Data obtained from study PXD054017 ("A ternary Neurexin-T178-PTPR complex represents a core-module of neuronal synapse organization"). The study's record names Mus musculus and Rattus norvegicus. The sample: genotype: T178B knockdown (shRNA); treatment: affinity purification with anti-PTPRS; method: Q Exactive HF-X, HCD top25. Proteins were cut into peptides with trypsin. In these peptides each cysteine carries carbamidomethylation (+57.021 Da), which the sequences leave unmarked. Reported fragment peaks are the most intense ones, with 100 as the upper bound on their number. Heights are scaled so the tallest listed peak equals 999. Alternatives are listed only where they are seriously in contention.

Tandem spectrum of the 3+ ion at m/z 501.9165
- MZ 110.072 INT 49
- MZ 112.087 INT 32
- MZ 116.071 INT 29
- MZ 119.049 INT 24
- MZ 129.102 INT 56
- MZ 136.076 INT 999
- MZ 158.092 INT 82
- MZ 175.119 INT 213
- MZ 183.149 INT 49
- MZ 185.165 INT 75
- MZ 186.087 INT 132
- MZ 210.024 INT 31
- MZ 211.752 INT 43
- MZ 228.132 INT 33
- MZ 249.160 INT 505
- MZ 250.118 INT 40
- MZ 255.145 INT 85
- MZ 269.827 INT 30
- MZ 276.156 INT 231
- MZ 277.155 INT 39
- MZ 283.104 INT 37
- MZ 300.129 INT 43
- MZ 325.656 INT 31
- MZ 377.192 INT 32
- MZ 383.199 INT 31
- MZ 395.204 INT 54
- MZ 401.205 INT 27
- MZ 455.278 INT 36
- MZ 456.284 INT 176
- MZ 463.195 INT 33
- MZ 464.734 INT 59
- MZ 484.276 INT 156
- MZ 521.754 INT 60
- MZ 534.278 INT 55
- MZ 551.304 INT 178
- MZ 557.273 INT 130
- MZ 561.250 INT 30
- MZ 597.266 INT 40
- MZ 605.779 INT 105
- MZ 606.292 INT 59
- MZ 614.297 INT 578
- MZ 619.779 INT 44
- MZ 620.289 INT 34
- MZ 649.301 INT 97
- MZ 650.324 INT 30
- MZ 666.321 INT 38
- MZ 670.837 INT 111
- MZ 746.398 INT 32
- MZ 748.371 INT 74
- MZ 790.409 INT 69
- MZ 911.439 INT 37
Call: YINANYVDGYRR - 99%
Mods: none
Formula: C67H98N20O20
Monoisotopic mass: 1502.7266 Da
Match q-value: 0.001
Order not shown by the fragments: G9-R11
Explained peaks: 112.087: imm. R-NH3, 136.076: imm. Y, 158.092: y1-NH3, 175.119: y1, 186.087: int NA, 228.132: int IN, 249.160: a2, 276.156: y4^2, 277.155: b2, 300.129: int NAN, 377.192: int GYR, 383.199: y6^2, 463.195: int NANY, 464.734: y7^2, 521.754: y8^2, 534.278: y4-NH3, 551.304: y4, 557.273: y9^2, 605.779: y10-NH3^2, 614.297: y10^2, 649.301: y5-NH3, 666.321: y5, 670.837: y11^2, 748.371: y6-NH3, 911.439: y7-NH3